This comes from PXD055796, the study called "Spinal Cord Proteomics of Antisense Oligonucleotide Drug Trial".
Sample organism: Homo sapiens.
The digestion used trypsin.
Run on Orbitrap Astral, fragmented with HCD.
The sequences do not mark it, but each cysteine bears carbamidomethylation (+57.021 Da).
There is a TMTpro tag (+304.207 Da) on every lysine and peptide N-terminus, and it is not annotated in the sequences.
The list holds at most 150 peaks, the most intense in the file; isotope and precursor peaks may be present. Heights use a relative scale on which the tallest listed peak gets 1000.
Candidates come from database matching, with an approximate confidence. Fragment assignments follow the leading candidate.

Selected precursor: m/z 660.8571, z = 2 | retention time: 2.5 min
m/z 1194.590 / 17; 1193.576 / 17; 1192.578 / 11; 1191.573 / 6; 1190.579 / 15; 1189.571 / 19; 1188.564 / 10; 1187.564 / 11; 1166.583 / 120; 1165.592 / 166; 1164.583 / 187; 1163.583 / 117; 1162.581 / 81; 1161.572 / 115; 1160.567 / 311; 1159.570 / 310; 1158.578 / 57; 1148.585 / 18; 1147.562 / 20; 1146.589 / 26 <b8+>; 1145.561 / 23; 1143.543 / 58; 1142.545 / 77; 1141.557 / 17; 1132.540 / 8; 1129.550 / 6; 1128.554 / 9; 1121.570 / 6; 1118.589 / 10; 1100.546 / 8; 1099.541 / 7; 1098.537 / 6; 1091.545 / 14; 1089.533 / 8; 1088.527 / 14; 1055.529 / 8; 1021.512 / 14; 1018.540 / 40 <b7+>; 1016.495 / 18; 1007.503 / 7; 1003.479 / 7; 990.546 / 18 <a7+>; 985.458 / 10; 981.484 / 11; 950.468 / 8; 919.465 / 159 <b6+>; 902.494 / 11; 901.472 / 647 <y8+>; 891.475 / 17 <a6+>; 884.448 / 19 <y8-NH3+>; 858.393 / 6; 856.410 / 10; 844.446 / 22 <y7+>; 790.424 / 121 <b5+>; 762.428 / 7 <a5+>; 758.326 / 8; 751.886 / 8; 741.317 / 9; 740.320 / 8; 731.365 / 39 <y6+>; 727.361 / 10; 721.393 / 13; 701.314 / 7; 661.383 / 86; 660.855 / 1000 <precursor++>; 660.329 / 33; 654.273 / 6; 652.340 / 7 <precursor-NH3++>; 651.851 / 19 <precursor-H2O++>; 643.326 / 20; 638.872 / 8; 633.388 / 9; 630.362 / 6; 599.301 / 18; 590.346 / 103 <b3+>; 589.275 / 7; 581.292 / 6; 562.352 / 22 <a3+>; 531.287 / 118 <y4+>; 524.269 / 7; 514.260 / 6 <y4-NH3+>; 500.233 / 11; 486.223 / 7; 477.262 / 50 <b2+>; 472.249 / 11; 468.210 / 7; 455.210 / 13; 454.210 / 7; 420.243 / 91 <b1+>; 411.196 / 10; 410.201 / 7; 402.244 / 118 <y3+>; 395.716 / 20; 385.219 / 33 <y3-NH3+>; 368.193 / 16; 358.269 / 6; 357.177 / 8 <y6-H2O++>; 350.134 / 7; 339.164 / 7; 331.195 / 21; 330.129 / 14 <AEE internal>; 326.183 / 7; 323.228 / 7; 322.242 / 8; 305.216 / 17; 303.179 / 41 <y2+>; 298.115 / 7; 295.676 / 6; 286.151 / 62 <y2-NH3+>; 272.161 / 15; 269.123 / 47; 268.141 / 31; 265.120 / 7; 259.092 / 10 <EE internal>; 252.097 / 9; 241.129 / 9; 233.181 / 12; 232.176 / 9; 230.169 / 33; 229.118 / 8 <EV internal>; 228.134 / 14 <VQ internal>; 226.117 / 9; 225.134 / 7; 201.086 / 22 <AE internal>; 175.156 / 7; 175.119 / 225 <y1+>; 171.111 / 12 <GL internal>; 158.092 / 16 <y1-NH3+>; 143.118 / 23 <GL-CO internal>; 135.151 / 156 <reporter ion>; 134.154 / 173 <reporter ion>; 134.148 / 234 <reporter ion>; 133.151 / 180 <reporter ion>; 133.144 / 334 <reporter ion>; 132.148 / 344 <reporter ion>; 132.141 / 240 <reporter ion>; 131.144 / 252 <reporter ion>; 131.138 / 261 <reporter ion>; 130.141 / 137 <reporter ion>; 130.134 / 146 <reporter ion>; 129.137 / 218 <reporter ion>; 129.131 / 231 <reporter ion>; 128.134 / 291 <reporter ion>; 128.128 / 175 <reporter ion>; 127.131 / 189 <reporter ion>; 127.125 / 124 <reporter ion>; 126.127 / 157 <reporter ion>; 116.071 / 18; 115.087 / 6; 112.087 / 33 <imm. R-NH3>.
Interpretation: DGLAEEVQR [99%]
Calculated monoisotopic mass: 1319.7006 Da; Error: -0.7 ppm; Share of listed intensity explained: 72%; Backbone bonds with an ion: 7 of 8; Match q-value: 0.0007; Protein match: Alpha-internexin (INA, Q16352)